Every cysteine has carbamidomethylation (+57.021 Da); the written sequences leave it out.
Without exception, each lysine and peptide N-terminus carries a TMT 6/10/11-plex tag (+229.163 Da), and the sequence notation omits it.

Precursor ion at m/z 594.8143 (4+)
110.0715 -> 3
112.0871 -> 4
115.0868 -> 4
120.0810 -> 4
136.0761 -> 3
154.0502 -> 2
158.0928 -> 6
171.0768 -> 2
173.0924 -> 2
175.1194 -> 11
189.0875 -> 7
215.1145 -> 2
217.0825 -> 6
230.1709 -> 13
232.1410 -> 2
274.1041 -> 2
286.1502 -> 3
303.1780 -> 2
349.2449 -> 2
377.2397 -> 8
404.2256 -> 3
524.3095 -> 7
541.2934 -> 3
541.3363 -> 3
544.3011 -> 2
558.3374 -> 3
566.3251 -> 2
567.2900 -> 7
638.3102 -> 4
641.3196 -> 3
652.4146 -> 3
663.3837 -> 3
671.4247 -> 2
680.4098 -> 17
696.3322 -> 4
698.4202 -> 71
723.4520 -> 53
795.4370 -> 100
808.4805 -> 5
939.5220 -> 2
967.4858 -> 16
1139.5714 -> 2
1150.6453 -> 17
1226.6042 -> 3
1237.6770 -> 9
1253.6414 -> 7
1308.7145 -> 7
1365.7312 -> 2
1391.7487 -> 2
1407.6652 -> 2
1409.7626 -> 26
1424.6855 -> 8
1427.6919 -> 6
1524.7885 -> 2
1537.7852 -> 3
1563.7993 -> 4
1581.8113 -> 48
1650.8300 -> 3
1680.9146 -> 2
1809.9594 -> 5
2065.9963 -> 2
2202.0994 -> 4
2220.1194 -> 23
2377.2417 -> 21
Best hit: FFRN[+0.9840]GDTASPKEYTAGR
Match confidence: 98%
Mods: deamidation on N4
Chemical formula: C100[13C]8H164N26[15N]2O32
Calculated monoisotopic mass: 2375.2276 Da
Matched intensity: 60%
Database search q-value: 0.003
From protein: Protein disulfide-isomerase (P4HB, P07237)
Species: Homo sapiens
Precursor neutral mass: 2375.228 Da
Order taken from the database: P10-K11
Peaks accounted for:
110.0715 -> 3 (none)
112.0871 -> 4 (immonium R-NH3)
115.0868 -> 4 (none)
120.0810 -> 4 (immonium F)
136.0761 -> 3 (immonium Y)
154.0502 -> 2 (none)
158.0928 -> 6 (y1-NH3)
171.0768 -> 2 (none)
173.0924 -> 2 (internal-TA)
175.1194 -> 11 (y1)
189.0875 -> 7 (internal-DT-CO)
215.1145 -> 2 (y2-NH3)
217.0825 -> 6 (internal-DT)
230.1709 -> 13 (tag ion)
232.1410 -> 2 (y2)
274.1041 -> 2 (internal-GDT)
286.1502 -> 3 (y3-NH3)
303.1780 -> 2 (y3)
349.2449 -> 2 (a1)
377.2397 -> 8 (b1)
404.2256 -> 3 (y4)
524.3095 -> 7 (b2)
541.2934 -> 3 (none)
541.3363 -> 3 (none)
544.3011 -> 2 (none)
558.3374 -> 3 (none)
566.3251 -> 2 (none)
567.2900 -> 7 (y5)
638.3102 -> 4 (none)
641.3196 -> 3 (none)
652.4146 -> 3 (a3)
663.3837 -> 3 (b3-NH3)
671.4247 -> 2 (none)
680.4098 -> 17 (b3)
696.3322 -> 4 (y6)
698.4202 -> 71 (none)
723.4520 -> 53 (none)
795.4370 -> 100 (b4)
808.4805 -> 5 (none)
939.5220 -> 2 (none)
967.4858 -> 16 (b6)
1139.5714 -> 2 (b8)
1150.6453 -> 17 (y8)
1226.6042 -> 3 (b9)
1237.6770 -> 9 (y9)
1253.6414 -> 7 (none)
1308.7145 -> 7 (y10)
1365.7312 -> 2 (none)
1391.7487 -> 2 (y11-H2O)
1407.6652 -> 2 (none)
1409.7626 -> 26 (y11)
1424.6855 -> 8 (none)
1427.6919 -> 6 (none)
1524.7885 -> 2 (y12)
1537.7852 -> 3 (none)
1563.7993 -> 4 (y13-H2O)
1581.8113 -> 48 (y13)
1650.8300 -> 3 (none)
1680.9146 -> 2 (b11)
1809.9594 -> 5 (b12)
2065.9963 -> 2 (none)
2202.0994 -> 4 (none)
2220.1194 -> 23 (none)
2377.2417 -> 21 (none)

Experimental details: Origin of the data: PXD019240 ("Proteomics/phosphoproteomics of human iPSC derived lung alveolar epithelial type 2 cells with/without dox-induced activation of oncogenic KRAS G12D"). The sample analysed here came from Homo sapiens. Peptides were generated by digestion with trypsin. Spectra were acquired on Q Exactive HF-X. Charge deconvolution was applied to those fragments whose charge was readable.